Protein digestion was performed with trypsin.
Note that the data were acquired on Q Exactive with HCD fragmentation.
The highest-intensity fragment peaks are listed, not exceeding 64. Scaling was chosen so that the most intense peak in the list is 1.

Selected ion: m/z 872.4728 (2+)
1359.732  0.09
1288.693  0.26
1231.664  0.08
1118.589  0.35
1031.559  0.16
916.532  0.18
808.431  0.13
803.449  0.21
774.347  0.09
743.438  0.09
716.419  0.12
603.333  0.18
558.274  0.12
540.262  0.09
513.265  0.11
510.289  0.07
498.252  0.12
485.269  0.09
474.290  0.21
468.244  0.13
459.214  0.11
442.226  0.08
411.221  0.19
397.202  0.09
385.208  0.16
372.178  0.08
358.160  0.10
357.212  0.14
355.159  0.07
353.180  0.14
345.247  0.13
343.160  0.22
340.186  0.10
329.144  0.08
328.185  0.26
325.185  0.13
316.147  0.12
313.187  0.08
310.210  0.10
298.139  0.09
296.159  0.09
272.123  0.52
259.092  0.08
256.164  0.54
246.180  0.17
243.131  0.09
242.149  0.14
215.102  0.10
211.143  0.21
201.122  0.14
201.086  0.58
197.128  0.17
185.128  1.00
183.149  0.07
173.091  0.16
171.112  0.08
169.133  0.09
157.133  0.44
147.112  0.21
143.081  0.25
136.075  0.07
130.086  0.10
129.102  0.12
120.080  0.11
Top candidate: LAAEAGLSDLSLEEVVK (prob. 0.99)
PTMs: none
Elemental formula: C76H130N18O28
Backbone bonds with an ion: 15 of 16
Residues whose order the peaks leave open: L1-A2
Labelled peaks:
mz,ion
147.112,y1
246.180,y2
345.247,y3
474.290,y4
603.333,y5
716.419,y6
803.449,y7
916.532,y8
1031.559,y9
1118.589,y10
1231.664,y11
1288.693,y12
1359.732,y13
185.128,b2
256.164,b3
385.208,b4
513.265,b6
129.102,y1-H2O
130.086,y1-NH3
157.133,a2
357.212,a4
485.269,a6
143.081,int(AA)
171.112,int(GL)
173.091,int(AE-CO)
201.086,int(AE)
201.122,int(LS)
242.149,int(AGL)
243.131,int(LE)
259.092,int(EE)
272.123,int(AAE)
298.139,int(LSD-H2O)
316.147,int(LSD)
328.185,int(EVV)
329.144,int(AEAG)
343.160,int(AAEA)
358.160,int(EEV)
372.178,int(LEE)